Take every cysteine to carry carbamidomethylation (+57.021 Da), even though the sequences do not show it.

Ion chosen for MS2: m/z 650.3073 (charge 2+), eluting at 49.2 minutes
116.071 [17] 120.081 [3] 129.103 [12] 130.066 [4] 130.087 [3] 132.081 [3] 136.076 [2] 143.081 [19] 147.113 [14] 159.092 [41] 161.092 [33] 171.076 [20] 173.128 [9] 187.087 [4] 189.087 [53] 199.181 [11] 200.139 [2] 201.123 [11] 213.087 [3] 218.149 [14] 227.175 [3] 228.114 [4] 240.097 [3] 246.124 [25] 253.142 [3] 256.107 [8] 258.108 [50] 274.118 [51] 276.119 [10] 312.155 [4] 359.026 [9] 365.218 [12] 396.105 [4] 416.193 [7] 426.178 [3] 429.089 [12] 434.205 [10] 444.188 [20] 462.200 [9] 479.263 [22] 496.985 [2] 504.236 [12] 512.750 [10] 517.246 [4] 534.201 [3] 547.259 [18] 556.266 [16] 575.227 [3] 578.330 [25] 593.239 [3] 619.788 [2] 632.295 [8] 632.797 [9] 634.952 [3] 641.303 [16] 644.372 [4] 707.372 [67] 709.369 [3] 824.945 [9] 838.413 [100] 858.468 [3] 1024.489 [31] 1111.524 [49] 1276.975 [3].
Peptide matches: {"STSWMEVNFAK": "secure"}
Modified residues: none | Chemical formula: C58H86N14O18S | Monoisotopic mass: 1298.5965 Da | Precursor mass error: +2.7 ppm | Intensity explained: 82% | Protein's organism: Homo sapiens | Order taken from the database: S1-T2
Assigned peaks:
ion	m/z
y1	147.113
y2	218.149
y3	365.218
y4	479.263
y5	578.330
y6	707.372
y7	838.413
y8	1024.489
y8++	512.750
y9	1111.524
y9++	556.266
b2	189.087
b3	276.119
b4	462.200
b5	593.239
y1-H2O	129.103
y1-NH3	130.087
y2-H2O	200.139
y2-NH3	201.123
y8-NH3++	504.236
y9-H2O++	547.259
b2-H2O	171.076
b3-H2O	258.108
b4-H2O	444.188
b5-H2O	575.227
a2	161.092
a4	434.205
precursor-H2O++	641.303
int SW-CO	246.124
int SW-H2O	256.107
int SW	274.118
int SWME	534.201
immonium F	120.081
immonium W	159.092

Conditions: The sample was prepared from Homo sapiens. Dissociation method: HCD.